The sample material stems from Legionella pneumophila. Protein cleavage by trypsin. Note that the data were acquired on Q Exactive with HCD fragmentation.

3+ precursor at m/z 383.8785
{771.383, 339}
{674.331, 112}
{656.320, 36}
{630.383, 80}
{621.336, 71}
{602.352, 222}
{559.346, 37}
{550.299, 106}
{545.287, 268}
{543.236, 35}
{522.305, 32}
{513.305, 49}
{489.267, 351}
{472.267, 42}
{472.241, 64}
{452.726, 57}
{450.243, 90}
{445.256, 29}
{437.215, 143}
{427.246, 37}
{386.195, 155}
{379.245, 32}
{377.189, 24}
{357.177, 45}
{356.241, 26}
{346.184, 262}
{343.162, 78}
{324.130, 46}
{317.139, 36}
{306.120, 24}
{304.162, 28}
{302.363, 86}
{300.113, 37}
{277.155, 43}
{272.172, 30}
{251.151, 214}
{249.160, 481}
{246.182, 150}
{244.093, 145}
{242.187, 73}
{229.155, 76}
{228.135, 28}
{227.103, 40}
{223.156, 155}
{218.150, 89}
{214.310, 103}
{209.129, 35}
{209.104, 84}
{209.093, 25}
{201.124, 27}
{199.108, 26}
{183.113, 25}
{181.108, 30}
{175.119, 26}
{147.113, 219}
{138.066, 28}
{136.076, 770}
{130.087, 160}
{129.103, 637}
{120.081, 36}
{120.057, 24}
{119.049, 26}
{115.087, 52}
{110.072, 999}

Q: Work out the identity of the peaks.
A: 229.155 is y2, 545.287 is y4, 674.331 is y5, 771.383 is y6, 386.195 is y6 2+, 450.243 is y7 2+, 251.151 is b2, 379.245 is b3, 656.320 is y5-H2O, 377.189 is y6-H2O 2+, 452.726 is b7-NH3 2+, 223.156 is a2, 543.236 is PEC[Carbamidomethyl]R internal, 110.072 is imm H

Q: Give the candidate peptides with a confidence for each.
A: {"HLKPEC[Carbamidomethyl]RPL": 0.99}

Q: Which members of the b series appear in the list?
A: b2 and b3.

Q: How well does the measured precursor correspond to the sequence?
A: m/z calculated: 383.8781. Resulting error: +1.1 ppm.